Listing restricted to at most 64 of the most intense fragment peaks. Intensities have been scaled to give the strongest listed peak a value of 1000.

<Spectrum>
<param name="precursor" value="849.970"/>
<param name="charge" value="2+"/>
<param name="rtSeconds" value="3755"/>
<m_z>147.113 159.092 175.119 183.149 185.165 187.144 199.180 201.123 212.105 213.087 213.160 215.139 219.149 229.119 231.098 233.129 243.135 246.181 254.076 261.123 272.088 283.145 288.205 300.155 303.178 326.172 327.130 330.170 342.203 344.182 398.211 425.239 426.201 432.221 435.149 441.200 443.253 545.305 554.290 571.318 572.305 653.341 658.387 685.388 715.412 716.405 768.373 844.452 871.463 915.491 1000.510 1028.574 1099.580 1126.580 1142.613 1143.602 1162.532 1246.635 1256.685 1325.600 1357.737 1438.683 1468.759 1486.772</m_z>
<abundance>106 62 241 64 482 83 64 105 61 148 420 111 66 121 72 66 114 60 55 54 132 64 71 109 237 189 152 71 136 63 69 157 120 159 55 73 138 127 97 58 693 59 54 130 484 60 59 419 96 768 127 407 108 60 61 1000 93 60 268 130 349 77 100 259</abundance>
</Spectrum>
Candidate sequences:
1. VLETIN[+0.9840]LAEGLIEQR [99%]
Modified residues: deamidation on N6 | Monoisotopic mass: 1697.9200 Da | Neutral mass: 1697.925 Da | Order not fixed by the main ion series: V1-L2
Explained peaks:
ion	m/z
y1+	175.119
y2+	303.178
y3+	432.221
y4+	545.305
y5+	658.387
y6+	715.412
y7+	844.452
y8+	915.491
y9+	1028.574
y10+	1143.602
y10++	572.305
y11+	1256.685
y12+	1357.737
y13+	1486.772
b2+	213.160
b3+	342.203
b4+	443.253
y10-NH3+	1126.580
y13-H2O+	1468.759
b4-H2O+	425.239
a2+	185.165
internal TI-CO	187.144
internal IN[+0.9840]-CO	201.123
internal ET-H2O	213.087
internal TI	215.139
internal IN[+0.9840]	229.119
internal ET	231.098
internal LE	243.135
internal N[+0.9840]LA	300.155
internal LET-H2O	326.172
internal LET	344.182

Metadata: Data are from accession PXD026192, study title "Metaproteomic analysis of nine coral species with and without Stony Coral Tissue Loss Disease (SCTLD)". Coral skeleton with tissue was lysed in 5% SDS by brushing and tip sonication, then reduced (DTT), alkylated (CAA) and trypsin-digested on micro S-traps; label-free bottom-up LC-MS/MS on an Orbitrap Fusion Lumos. The sample: organism: Pseudodiploria clivosa; material: coral nubbin (tissue with skeleton). Protease used: trypsin. Data were collected on Orbitrap Fusion Lumos.